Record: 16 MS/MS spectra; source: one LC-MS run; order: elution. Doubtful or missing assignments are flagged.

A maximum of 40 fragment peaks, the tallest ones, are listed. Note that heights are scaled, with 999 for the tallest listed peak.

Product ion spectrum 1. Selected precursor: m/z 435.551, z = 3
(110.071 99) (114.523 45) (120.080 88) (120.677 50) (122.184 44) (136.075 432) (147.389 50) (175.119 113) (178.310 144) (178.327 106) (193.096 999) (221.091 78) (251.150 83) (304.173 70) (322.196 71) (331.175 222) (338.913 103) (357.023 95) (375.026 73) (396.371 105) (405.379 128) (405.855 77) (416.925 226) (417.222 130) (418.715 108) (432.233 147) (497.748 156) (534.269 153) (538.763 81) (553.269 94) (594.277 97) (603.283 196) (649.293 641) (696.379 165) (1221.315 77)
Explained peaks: none made
Shortlist: unidentified

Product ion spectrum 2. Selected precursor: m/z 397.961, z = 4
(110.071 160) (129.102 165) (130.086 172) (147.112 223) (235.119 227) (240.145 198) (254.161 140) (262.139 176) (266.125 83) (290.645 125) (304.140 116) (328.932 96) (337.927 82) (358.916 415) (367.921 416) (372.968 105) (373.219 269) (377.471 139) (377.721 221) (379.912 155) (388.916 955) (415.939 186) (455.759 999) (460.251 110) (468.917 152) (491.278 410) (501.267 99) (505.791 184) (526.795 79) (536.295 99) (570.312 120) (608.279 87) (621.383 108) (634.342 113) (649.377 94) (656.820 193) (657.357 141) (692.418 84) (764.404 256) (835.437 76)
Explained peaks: 110.07 [immonium H], 129.10 [y1-H2O], 130.09 [y1-NH3], 147.11 [y1], 262.14 [y2], 304.14 [b3-H2O], 455.76 [y9^2], 468.92 [y14^3], 491.28 [y10^2], 501.27 [y15^3], 526.80 [y11^2], 536.30 [internal PRPAGG], 570.31 [y12^2], 608.28 [b6], 634.34 [y13^2], 657.36 [y7]
Shortlist:
1. SPHQSAAPRPAGGLDK: 99%
Cleavages seen: 10 of 15 | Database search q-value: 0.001 | Organism: Rhodotorula toruloides

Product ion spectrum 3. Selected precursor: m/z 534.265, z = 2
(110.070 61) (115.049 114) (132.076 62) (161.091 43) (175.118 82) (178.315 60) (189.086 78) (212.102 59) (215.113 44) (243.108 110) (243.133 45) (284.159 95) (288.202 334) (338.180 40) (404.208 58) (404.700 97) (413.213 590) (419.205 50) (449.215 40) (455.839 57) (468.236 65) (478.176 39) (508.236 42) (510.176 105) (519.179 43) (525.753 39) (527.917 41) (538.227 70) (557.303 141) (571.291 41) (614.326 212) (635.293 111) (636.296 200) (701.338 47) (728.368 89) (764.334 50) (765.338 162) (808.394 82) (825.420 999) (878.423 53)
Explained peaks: 115.05 [b2], 175.12 [y1], 212.10 [internal PN], 215.11 [a3], 243.11 [b3], 288.20 [y2], 404.21 [y8-H2O^2], 404.70 [y8-NH3^2], 413.21 [y8^2], 468.24 [y9-H2O^2], 525.75 [p-NH3^2], 538.23 [internal PNGPGD], 557.30 [y5], 614.33 [y6], 728.37 [y7], 808.39 [y8-NH3], 825.42 [y8]
Shortlist:
1. GGQPNGPGDIR: 99%
Cleavages seen: 7 of 10 | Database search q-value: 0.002 | Organism: Rhodotorula toruloides

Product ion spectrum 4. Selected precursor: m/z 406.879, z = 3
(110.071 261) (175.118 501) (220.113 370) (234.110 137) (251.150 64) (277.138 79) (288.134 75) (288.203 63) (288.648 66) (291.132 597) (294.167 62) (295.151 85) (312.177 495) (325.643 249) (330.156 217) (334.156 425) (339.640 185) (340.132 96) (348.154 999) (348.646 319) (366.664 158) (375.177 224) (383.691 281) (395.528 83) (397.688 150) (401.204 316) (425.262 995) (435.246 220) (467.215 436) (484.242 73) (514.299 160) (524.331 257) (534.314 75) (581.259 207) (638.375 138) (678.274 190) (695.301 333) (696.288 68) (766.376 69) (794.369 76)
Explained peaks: none made
Shortlist: unknown

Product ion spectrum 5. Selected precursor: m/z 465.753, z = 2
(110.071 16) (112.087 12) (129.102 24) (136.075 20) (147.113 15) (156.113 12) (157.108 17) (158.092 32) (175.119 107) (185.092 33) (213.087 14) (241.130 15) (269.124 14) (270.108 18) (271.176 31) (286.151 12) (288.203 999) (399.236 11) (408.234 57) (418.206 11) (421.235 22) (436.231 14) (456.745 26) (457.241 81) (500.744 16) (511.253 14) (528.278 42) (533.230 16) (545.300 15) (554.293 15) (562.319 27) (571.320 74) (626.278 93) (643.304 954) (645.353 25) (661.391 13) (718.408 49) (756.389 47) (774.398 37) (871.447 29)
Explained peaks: 112.09 [immonium R-NH3], 157.11 [y1-H2O], 158.09 [y1-NH3], 175.12 [y1], 269.12 [b2-NH3], 271.18 [y2-NH3], 286.15 [b2], 288.20 [y2], 399.24 [b3], 456.75 [p-H2O^2], 457.24 [p-NH3^2], 511.25 [b4-NH3], 528.28 [b4], 626.28 [b5-NH3], 643.30 [b5], 645.35 [y5], 756.39 [b6], 774.40 [y6]
Shortlist:
1. RELEDLR: 90%
Cleavages seen: 6 of 6 | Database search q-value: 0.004

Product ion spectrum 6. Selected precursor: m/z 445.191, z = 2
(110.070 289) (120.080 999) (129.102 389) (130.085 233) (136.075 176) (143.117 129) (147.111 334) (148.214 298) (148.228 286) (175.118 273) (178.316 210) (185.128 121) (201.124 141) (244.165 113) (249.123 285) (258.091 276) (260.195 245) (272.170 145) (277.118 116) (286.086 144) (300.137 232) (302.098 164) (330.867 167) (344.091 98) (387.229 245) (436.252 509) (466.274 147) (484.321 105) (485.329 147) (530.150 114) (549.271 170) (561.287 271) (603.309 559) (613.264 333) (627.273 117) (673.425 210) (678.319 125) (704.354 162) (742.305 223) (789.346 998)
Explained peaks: 120.08 [immonium F], 129.10 [y1-H2O], 130.09 [y1-NH3], 147.11 [y1], 249.12 [a2], 277.12 [b2], 549.27 [y5-CH4SO], 613.26 [y5], 742.31 [y6]
Shortlist:
1. FEDM[Oxidation]FGK: 50%

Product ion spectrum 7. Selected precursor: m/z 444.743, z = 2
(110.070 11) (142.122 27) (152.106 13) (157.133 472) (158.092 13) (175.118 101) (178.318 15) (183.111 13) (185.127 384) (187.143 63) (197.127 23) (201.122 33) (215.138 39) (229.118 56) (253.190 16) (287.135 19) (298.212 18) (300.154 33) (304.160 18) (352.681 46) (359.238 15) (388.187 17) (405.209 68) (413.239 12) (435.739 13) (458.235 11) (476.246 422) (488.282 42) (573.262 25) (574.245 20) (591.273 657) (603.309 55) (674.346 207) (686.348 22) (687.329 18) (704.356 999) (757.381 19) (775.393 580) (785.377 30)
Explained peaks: 157.13 [a2], 158.09 [y1-NH3], 175.12 [y1], 185.13 [b2], 201.12 [internal LD-CO], 229.12 [internal LD], 287.14 [y2-NH3], 298.21 [b3], 300.15 [internal ALD], 304.16 [y2], 352.68 [y6^2], 388.19 [y3-NH3], 405.21 [y3], 413.24 [b4], 435.74 [p-H2O^2], 458.24 [y4-H2O], 476.25 [y4], 573.26 [y5-H2O], 574.25 [y5-NH3], 591.27 [y5], 686.35 [y6-H2O], 687.33 [y6-NH3], 704.36 [y6], 757.38 [y7-H2O], 775.39 [y7]
Shortlist:
1. LALDATER: 99%
Cleavages seen: 7 of 7 | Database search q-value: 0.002

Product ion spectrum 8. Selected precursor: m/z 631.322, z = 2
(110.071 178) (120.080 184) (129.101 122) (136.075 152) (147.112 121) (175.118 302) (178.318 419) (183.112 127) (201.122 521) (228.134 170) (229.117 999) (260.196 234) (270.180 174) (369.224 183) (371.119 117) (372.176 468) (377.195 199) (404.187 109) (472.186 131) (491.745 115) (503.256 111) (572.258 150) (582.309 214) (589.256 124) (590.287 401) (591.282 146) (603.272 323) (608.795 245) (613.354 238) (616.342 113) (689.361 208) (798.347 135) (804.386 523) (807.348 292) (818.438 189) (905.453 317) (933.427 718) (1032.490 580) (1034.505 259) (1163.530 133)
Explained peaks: 175.12 [y1], 228.13 [b2], 404.19 [y3], 503.26 [y4], 616.34 [y5], 818.44 [y7], 905.45 [y8], 1034.51 [y9]
Shortlist:
1. LNESTTLVNDR: 98%
Cleavages seen: 7 of 10 | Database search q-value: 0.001

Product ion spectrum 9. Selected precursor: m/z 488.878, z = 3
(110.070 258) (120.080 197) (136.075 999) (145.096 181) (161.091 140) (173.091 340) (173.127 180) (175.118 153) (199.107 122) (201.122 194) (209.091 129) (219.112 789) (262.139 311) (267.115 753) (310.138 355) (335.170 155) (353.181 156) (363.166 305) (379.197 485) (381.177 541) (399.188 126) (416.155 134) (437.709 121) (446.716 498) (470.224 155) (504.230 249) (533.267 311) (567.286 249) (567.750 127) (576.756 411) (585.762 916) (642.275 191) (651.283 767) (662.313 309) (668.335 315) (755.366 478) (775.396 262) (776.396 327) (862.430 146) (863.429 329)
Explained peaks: none made
Shortlist: not identified

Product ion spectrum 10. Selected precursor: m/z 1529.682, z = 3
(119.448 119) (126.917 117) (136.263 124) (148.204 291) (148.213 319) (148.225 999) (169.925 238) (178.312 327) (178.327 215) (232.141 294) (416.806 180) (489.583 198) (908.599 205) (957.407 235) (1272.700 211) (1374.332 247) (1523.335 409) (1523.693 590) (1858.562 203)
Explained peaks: none made
Shortlist: unassigned

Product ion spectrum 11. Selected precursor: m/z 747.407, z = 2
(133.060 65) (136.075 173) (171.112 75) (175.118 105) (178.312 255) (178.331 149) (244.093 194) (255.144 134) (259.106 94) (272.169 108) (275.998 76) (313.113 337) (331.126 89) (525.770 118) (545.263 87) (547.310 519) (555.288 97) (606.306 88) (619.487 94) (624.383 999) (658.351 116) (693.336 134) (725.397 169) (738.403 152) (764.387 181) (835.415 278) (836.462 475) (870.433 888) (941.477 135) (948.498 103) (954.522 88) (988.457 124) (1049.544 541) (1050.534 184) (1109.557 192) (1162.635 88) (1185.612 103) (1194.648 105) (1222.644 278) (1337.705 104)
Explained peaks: none made
Shortlist: no reliable match
Seems to contain ions of: DQSITIAASSGLSDK, 2+, precursor 746.88. Ions: 244.09 [b2], 331.13 [b3], 606.31 [y6], 835.42 [y9], 948.50 [y10], 1049.54 [y11], 1162.64 [y12]

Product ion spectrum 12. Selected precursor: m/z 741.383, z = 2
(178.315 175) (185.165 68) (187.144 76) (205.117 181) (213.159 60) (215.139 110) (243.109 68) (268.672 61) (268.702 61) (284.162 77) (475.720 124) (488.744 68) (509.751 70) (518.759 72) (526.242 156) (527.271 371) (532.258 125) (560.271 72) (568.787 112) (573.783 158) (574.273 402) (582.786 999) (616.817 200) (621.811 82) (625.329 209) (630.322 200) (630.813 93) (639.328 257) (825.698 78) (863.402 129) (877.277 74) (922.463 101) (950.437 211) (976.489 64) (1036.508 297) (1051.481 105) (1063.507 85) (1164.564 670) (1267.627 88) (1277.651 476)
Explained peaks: none made
Shortlist: none found

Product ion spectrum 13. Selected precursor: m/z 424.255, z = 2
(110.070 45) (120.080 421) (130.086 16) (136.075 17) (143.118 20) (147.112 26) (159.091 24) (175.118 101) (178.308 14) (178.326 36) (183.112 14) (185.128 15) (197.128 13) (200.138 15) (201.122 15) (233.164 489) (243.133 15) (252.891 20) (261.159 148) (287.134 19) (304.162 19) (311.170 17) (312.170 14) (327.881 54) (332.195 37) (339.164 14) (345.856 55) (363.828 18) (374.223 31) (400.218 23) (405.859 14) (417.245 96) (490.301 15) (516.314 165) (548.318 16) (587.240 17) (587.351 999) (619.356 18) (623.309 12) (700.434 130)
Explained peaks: 120.08 [immonium F], 175.12 [y1], 185.13 [internal LA], 233.16 [a2], 243.13 [internal LE], 261.16 [b2], 287.13 [y2-NH3], 304.16 [y2], 332.20 [b3], 400.22 [y3-NH3], 417.25 [y3], 516.31 [y4], 587.35 [y5], 700.43 [y6]
Shortlist:
1. FLAVLER: 95%
Cleavages seen: 6 of 6 | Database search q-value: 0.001

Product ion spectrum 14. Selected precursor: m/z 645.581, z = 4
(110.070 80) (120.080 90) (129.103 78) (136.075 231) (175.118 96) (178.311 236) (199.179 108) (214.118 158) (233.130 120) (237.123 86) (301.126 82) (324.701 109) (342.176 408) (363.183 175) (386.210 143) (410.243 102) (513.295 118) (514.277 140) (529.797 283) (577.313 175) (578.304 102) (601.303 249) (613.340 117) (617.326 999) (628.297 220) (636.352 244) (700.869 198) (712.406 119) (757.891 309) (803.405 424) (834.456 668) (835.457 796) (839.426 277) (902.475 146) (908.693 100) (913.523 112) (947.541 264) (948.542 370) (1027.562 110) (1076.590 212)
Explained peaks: none made
Shortlist: unknown

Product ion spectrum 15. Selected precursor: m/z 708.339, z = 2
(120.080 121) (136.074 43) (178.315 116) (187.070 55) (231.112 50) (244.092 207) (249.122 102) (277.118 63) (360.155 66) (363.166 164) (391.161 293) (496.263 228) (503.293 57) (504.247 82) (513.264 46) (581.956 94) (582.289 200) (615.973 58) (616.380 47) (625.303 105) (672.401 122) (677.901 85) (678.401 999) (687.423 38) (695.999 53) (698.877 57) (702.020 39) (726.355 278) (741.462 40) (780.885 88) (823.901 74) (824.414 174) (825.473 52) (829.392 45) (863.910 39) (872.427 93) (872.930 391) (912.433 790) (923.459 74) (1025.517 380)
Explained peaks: none made
Shortlist: unassigned

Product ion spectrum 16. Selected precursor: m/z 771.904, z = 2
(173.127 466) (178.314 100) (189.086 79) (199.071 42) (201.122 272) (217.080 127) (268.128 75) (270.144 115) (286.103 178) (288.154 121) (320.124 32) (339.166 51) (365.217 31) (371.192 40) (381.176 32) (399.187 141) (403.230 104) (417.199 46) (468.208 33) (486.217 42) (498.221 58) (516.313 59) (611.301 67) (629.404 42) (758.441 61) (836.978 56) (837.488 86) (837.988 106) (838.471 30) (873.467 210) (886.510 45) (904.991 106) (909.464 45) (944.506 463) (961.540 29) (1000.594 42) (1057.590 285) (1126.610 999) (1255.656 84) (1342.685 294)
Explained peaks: none made
Shortlist: no confident match

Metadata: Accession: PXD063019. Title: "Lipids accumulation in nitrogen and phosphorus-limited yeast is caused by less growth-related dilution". Species in the dataset: Yarrowia lipolytica and Rhodotorula toruloides. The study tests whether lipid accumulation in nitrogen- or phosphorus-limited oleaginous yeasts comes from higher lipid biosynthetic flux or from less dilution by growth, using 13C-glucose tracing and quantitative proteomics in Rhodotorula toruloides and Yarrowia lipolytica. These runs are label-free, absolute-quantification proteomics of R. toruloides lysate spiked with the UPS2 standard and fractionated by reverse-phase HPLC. Recorded for this sample: strain: IFO0880; material: cells; method: label-free data-dependent acquisition, Orbitrap Fusion Lumos. Digestion: trypsin. The peptide ions were fragmented by HCD.